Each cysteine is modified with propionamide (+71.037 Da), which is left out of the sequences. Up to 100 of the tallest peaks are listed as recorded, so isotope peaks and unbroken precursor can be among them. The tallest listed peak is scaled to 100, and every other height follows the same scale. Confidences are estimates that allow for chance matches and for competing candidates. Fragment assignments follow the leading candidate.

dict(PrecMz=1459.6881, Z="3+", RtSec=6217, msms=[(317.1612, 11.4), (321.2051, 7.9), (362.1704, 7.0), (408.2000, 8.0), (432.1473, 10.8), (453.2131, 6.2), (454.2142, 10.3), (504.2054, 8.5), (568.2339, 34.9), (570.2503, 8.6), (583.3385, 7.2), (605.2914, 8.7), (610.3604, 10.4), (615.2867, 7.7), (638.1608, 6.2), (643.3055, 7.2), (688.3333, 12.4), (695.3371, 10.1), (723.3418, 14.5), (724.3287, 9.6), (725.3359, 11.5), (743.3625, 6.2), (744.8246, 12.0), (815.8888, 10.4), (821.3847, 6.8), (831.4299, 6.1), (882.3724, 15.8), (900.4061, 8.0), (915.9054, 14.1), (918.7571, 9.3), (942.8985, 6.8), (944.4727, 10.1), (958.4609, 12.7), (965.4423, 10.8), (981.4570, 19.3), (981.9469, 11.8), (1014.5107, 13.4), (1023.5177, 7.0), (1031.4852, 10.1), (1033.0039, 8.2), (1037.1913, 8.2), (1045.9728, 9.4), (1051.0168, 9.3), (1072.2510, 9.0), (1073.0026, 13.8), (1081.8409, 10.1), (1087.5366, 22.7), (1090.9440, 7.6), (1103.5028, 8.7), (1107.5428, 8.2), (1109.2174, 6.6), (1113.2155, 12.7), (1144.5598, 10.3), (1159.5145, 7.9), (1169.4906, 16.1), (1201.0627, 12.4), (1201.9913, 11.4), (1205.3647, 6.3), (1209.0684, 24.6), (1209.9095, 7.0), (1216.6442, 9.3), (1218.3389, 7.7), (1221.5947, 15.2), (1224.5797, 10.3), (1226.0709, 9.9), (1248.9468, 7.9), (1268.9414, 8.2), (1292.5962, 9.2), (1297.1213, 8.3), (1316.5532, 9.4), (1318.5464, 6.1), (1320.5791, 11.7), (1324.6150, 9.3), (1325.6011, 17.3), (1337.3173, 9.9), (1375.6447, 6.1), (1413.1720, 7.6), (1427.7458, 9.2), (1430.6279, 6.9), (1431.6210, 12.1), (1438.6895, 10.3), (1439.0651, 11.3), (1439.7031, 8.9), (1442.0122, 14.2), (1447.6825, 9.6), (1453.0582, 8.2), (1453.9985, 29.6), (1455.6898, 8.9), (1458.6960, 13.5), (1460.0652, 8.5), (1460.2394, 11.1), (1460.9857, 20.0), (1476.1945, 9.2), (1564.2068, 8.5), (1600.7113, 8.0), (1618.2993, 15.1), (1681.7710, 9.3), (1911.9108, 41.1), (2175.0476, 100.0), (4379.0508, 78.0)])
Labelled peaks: 453.2131 y3, 568.2339 y4, 723.3418 b6, 882.3724 y7, 1169.4906 y10, 1224.5797 y22++, 1316.5532 y11, 1324.6150 y24++, 1453.9985 p-NH3+++, 1911.9108 b17-H2O
Interpretation: FPSEYVPTVFDNYAVTVMIGGEPYTLGLFDTAGQEDYDR
Match confidence: 60%
Could also be: none of these (40%)
Precursor neutral mass: 4376.042 Da

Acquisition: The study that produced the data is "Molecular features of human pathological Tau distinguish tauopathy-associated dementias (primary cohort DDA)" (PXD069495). Species: Homo sapiens. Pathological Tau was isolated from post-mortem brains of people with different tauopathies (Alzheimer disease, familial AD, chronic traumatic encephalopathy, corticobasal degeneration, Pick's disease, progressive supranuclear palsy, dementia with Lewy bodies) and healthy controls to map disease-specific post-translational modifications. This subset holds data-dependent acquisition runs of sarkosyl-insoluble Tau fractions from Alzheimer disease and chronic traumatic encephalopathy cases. Sample conditions: material: cerebral cortex; clinical group: Alzheimer disease; extract: sarkosyl-insoluble fraction. The peptides come from proteins digested with trypsin. These spectra were measured on timsTOF Pro.